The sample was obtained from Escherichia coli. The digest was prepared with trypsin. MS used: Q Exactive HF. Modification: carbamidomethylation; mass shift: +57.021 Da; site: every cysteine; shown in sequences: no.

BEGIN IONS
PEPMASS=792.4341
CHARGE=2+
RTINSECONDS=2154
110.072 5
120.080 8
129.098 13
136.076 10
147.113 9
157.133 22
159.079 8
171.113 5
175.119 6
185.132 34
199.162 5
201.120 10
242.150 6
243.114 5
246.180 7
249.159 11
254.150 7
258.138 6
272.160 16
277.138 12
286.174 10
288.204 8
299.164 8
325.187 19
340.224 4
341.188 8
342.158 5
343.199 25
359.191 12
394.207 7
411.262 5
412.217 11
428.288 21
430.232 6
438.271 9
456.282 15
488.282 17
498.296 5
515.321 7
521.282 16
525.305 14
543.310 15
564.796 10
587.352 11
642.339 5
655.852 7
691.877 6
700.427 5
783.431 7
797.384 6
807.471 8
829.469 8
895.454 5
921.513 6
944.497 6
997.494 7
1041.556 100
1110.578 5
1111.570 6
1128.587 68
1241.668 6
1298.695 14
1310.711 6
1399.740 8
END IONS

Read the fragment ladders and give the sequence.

Converting the precursor at m/z 792.4341 (2+) to neutral mass gives 1582.854 Da.

y series, C-terminal residue first, counted from water plus a proton (19.018):
y1 147.113: +128.095 = K
y2 246.180: +99.067 = V
y4 488.282: +242.102 = tentatively N + Q, order unknown
y5 587.352: +99.070 = V
y6 700.427: +113.075 = L/I
y7 829.469: +129.042 = E
y8 944.497: +115.028 = D
y9 1041.556: +97.059 = P
y10 1128.587: +87.031 = S
y11 1241.668: +113.081 = L/I
y12 1298.695: +57.027 = G
y13 1399.740: +101.045 = T
From the last y ion to the intact peptide (MH+): 184.12 = tentatively A + L/I, order unknown

We read the b series from the N-terminus, starting from a proton (1.007):
b2 185.132: +184.125 = tentatively A + L/I, order unknown
b3 286.174: +101.042 = T
b4 343.199: +57.025 = G
b5 456.282: +113.083 = L/I
b6 543.310: +87.028 = S

From these steps alone: {184.125}TGLSPDELV{242.102}VK. Leu and Ile weigh the same, so both are written L.

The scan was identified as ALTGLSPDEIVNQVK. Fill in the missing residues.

184.125 = AL (calculated 184.121)
242.102 = NQ (calculated 242.102)
Peptide mass: 1582.857 Da (calculated).

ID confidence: 0.99
Assignments: [(147.113, "y1"), (157.133, "a2"), (171.113, "internal-GL"), (185.132, "b2"), (246.180, "y2"), (254.150, "internal-LTG-H2O"), (272.160, "internal-LTG"), (286.174, "b3"), (325.187, "b4-H2O"), (343.199, "b4"), (359.191, "internal-TGLS"), (428.288, "a5"), (438.271, "b5-H2O"), (456.282, "b5"), (488.282, "y4"), (515.321, "a6"), (521.282, "y9 2+"), (525.305, "b6-H2O"), (543.310, "b6"), (564.796, "y10 2+"), (587.352, "y5"), (700.427, "y6"), (783.431, "prec-H2O 2+"), (829.469, "y7"), (944.497, "y8"), (1041.556, "y9"), (1110.578, "y10-H2O"), (1111.570, "y10-NH3"), (1128.587, "y10"), (1241.668, "y11"), (1298.695, "y12"), (1399.740, "y13")]